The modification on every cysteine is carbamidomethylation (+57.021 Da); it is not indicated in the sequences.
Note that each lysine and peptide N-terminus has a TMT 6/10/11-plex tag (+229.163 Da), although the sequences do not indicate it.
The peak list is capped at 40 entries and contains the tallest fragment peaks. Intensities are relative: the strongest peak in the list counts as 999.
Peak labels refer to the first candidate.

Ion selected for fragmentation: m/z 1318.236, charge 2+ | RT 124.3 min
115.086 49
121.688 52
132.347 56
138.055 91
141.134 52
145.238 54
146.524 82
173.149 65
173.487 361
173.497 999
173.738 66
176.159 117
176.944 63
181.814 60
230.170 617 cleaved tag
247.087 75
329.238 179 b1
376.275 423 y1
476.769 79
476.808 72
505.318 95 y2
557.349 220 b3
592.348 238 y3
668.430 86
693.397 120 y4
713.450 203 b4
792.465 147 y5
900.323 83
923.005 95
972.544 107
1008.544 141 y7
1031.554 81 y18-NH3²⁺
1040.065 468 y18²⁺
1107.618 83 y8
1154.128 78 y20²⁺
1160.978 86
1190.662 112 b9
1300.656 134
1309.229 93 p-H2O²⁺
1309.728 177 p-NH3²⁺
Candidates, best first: {"VLDRPGPPEGPLAVSEVTSEK": 0.99}
Modifications: only the fixed ones; Formula: C111[13C]8H197N27[15N]2O37; Calculated mass: 2634.4634 Da; Explained intensity: 54%

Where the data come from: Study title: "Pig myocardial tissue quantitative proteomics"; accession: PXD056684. Sample from Sus scrofa domesticus. Sample conditions: strain: Large White; material: myocardial tissue. Proteins were subjected to digestion with trypsin. Instrument = Orbitrap Fusion; fragmentation = HCD.